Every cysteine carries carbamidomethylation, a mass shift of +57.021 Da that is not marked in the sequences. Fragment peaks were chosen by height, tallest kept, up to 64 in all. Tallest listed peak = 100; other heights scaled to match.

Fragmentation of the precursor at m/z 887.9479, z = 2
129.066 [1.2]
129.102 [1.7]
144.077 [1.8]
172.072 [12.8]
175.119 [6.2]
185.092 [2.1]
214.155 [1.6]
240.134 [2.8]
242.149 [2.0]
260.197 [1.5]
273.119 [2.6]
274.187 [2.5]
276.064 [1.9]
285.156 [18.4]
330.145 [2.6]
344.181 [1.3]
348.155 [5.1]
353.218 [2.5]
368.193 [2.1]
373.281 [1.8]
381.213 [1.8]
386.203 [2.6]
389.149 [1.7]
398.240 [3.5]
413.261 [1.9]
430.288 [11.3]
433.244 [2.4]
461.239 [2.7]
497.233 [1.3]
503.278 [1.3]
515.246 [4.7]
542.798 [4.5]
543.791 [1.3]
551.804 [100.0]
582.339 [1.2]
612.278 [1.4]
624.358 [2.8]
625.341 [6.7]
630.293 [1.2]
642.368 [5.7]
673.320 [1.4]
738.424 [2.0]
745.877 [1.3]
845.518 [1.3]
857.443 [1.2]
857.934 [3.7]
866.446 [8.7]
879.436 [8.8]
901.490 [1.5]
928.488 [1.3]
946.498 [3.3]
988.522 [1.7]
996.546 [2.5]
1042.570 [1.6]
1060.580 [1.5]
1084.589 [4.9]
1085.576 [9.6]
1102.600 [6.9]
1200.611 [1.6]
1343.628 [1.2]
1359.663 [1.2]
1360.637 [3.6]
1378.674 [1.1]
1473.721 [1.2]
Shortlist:
  (carb)-QLICDPSYIPDRVR | 99%
PTMs: carbamylation on the N-terminus
Elemental formula: C76H123N23O24S
Precursor error: -1.1 ppm
Bond coverage: 9 of 13
Observed mass: 1773.881 Da
Fragment assignments: 144.08: a1, 172.07: b1, 175.12: y1, 185.09: internal-PS, 274.19: y2, 276.06: internal-CD, 285.16: b2, 330.15: internal-PSY-H2O, 348.16: internal-PSY, 381.21: b3-NH3, 389.15: internal-ICD, 398.24: b3, 413.26: y3-NH3, 430.29: y3, 461.24: internal-PSYI, 503.28: y8++, 542.80: y9-H2O++, 551.80: y9++, 624.36: y5-H2O, 625.34: y5-NH3, 642.37: y5, 673.32: internal-PSYIPD, 738.42: y6-NH3, 745.88: y12++, 879.44: prec-NH3++, 901.49: y7-NH3, 988.52: y8-NH3, 1084.59: y9-H2O, 1085.58: y9-NH3, 1102.60: y9, 1200.61: y10-NH3, 1360.64: y11-NH3, 1473.72: y12-NH3

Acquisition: Sample from Homo sapiens. Sample conditions: clinical group: histologically normal; time: fetal; material: ovary; extract: basic reversed-phase peptide fractionation; method: basic reversed-phase fractionation, LTQ Orbitrap Elite; fraction: 08. Digest: trypsin. Fragmentation type: HCD.